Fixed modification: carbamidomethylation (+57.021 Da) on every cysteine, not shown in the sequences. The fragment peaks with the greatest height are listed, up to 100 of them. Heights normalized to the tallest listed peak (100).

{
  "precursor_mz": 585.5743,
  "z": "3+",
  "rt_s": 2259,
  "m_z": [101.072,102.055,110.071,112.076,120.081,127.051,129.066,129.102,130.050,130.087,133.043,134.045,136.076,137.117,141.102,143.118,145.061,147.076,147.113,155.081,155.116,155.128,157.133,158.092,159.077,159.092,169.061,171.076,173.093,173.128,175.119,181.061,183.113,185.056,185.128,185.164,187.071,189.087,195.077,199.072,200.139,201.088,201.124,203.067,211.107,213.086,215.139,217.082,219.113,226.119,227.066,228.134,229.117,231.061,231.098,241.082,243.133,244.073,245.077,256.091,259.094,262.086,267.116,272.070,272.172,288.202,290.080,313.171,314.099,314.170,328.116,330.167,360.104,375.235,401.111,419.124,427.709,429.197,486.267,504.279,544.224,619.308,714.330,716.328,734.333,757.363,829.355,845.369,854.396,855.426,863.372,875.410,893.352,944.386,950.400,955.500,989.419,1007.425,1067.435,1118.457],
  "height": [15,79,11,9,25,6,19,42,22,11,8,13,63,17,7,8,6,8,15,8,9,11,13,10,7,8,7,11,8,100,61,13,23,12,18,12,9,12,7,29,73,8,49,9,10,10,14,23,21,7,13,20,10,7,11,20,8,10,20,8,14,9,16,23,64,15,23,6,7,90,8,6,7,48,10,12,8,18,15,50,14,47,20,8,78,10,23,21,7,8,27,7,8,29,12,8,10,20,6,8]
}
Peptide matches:
1. TVECEEGSEDDESLR, probability 99%
Modified residues: only the fixed ones; Formula: C67H107N19O34S; Precursor mass error: +3.5 ppm; Residues the ladder does not order: T1-V2, C4-E6
Fragment assignments: {"a2": 173.128, "imm E": 102.055, "y6": 734.333, "y1": 175.119, "y4": 504.279, "b2": 201.124, "y3": 375.235, "y5": 619.308, "y7": 863.372, "b2-H2O": 183.113, "y7-H2O": 845.369, "y9": 1007.425, "y2": 288.202, "y4-H2O": 486.267, "ECE internal": 419.124, "y8": 950.400, "ECE-H2O internal": 401.111, "y1-NH3": 158.092, "y9-H2O": 989.419, "y6-H2O": 716.328, "y10-H2O": 1118.457, "imm C(cam)": 133.043, "EDD internal": 360.104, "b3": 330.167}

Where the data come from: Organism: Homo sapiens. Experimental condition: material: breast tumour tissue (FFPE) spiked with super-SILAC mix. Peptides were generated by digestion with trypsin. Frag. method: HCD.